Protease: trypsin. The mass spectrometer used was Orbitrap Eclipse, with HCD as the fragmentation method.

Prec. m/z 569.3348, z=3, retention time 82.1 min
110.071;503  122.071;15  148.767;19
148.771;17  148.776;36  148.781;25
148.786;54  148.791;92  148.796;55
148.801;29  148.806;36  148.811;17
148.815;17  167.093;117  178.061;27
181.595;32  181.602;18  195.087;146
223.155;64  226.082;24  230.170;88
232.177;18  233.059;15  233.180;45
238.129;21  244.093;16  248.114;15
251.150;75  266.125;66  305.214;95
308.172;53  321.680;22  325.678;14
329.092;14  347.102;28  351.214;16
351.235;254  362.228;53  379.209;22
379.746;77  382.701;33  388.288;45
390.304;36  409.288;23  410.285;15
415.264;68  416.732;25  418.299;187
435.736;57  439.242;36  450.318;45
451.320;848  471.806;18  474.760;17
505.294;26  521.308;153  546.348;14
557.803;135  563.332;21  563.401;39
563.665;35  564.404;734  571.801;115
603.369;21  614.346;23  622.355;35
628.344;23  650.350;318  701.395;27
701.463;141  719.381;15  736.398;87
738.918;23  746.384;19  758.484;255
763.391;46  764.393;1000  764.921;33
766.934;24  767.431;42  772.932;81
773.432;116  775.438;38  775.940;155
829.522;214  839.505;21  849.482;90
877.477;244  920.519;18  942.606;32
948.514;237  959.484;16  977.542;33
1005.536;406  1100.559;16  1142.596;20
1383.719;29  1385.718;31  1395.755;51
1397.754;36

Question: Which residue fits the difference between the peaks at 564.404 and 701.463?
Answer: Observed 137.059, residue mass 137.059, matched to histidine (H).

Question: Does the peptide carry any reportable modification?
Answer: Yes, it carries a TMTpro tag on the N-terminus and a TMTpro tag on K10.

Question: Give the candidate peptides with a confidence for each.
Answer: [TMTpro]-LCENIAGHLK[TMTpro] (99%)

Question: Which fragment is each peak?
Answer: 764.393 [b4] | 451.320 [y1] | 564.404 [y2] | 110.071 [H immonium] | 1005.536 [b7] | 650.350 [b3] | 758.484 [y4] | 351.235 [y3(2+)] | 877.477 [b5] | 948.514 [b6] | 829.522 [y5] | 418.299 [b1] | 521.308 [b2] | 195.087 [internal-GH] | 701.463 [y3] | 167.093 [internal-GH-CO] | 571.801 [b8(2+)] | 305.214 [whole tag] | 849.482 [a5] | 736.398 [a4] | 379.746 [y4(2+)] | 251.150 [internal-HL] | 415.264 [y5(2+)] | 266.125 [internal-AGH] | 223.155 [internal-HL-CO] | 308.172 [internal-GHL] | 390.304 [a1] | 563.665 [parent-NH3(3+)] | 622.355 [a3] | 977.542 [a7] | 942.606 [y6] | 347.102 [internal-CEN] | 226.082 [internal-EN-H2O] | 628.344 [b9(2+)] | 379.209 [internal-IAGH] | 563.332 [parent-H2O(3+)] | 1142.596 [b8] | 746.384 [b4-H2O] | 471.806 [y6(2+)] | 920.519 [a6] | 244.093 [internal-EN] | 233.059 [internal-CE] | 329.092 [internal-CEN-H2O]

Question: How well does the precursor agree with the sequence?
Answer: m/z calculated: 569.3353. Resulting error: -1.0 ppm.

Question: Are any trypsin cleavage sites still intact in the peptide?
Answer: Count: 0.